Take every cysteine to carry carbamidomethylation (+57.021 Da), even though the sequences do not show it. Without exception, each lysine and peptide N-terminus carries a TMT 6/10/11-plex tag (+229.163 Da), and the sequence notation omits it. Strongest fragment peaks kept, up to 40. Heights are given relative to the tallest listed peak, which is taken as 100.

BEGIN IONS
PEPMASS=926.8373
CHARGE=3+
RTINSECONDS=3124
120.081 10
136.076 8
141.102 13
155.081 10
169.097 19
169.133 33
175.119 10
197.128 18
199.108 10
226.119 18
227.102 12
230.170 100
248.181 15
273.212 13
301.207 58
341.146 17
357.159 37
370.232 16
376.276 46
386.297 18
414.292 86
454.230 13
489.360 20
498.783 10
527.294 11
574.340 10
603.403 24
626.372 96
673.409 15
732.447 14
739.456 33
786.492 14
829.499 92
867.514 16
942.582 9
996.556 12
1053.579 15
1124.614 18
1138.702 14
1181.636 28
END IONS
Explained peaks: y1 +K (376.276); y2 +L (489.360); y3 +N (603.403); y4 +E (732.447); y5 +P (829.499); y6 +L (942.582); y8 +PV (1138.702); b1 +A (301.207); b2 +I (414.292); b4 +PD (626.372); b5 +L (739.456); b6 +Q (867.514); b7 +E (996.556); b8 +G (1053.579); b9 +A (1124.614); b10 +G (1181.636); a1 (273.212); a2 (386.297); PA-CO internal (141.102); GP internal (155.081); PA internal (169.097); PV-CO internal (169.133); PV internal (197.128); PE-CO internal (199.108); AGP internal (226.119); PE internal (227.102); PEN internal (341.146); CPV internal (357.159); PDLQ internal (454.230); intact tag (230.170)
Best hit: AIPDLQEGAGPAMCPVLPENLK, probability 99%
Modified residues: only the fixed ones | Molecular formula: C117[13C]8H206N28[15N]2O36S2 | Intensity explained: 88% | Bond coverage: 16 of 21 | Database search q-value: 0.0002 | Protein: NAC alpha domain containing (Nacad, A0ABK0L8A8) | Location: 589-610 | Species: Rattus norvegicus | Neutral mass: 2777.490 Da

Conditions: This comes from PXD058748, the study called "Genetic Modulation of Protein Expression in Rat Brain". The sample material stems from Rattus norvegicus. Sample details: material: whole brain. Enzyme: trypsin. The mass spectrometer used was Orbitrap Fusion, with HCD as the fragmentation method.